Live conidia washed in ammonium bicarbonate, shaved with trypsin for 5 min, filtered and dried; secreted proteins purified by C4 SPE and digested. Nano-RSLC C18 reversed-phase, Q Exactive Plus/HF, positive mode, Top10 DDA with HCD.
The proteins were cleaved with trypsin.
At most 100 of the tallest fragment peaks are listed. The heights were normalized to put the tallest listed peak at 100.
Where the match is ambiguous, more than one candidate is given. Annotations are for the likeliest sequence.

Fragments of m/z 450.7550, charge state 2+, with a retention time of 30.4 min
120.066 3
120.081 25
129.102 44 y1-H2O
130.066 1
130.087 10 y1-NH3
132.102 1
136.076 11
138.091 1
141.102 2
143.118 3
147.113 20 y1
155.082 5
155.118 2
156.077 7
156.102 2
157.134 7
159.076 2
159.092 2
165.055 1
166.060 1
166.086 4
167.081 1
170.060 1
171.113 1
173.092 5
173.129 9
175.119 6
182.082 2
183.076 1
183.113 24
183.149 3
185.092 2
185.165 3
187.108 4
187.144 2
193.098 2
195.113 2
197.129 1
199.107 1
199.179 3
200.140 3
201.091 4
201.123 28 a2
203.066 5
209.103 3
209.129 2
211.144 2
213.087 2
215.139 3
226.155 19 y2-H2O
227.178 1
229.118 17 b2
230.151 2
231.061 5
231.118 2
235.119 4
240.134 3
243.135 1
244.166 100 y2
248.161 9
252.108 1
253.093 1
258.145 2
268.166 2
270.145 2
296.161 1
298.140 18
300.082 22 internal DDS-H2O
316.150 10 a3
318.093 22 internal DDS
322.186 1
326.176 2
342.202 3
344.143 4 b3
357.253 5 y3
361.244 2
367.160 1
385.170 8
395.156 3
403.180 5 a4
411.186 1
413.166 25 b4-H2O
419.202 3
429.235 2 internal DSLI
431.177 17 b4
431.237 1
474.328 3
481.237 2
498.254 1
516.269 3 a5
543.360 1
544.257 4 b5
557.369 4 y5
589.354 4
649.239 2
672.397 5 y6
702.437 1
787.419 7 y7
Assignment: LDDSLIPK [very high]
Monoisotopic mass: 899.4964 Da | Precursor error: -1.1 ppm | Backbone bonds with an ion: 7 of 7 | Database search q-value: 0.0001 | Neutral mass: 899.495 Da | Cleavage: one end was not made by the enzyme